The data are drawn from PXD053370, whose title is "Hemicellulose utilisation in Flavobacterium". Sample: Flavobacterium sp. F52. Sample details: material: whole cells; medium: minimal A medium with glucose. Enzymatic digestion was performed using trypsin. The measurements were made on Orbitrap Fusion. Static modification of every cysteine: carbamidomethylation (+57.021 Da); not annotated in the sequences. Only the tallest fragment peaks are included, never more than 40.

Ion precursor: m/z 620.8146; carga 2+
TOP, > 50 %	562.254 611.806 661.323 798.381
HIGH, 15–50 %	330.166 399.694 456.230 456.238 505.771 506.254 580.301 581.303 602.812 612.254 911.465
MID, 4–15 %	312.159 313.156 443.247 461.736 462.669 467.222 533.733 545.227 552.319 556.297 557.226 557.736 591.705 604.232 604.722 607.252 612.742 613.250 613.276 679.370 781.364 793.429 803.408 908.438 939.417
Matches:
1. ETVIHVNDASR [confident]
Modified residues: none
Formula: C51H85N17O19
Theoretical neutral mass: 1239.6208 Da
Error: -4.9 ppm
Observed mass: 1239.615 Da
Order taken from the database: A9-R11
Assigned peaks: 562.254 (y5), 661.323 (y6), 798.381 (y7), 399.694 (y7(2+)), 911.465 (y8), 456.238 (y8(2+)), 505.771 (y9(2+)), 556.297 (y10(2+)), 330.166 (b3), 443.247 (b4), 580.301 (b5), 679.370 (b6), 793.429 (b7), 908.438 (b8), 545.227 (y5-NH3), 781.364 (y7-NH3), 312.159 (b3-H2O), 611.806 (precursor-H2O(2+))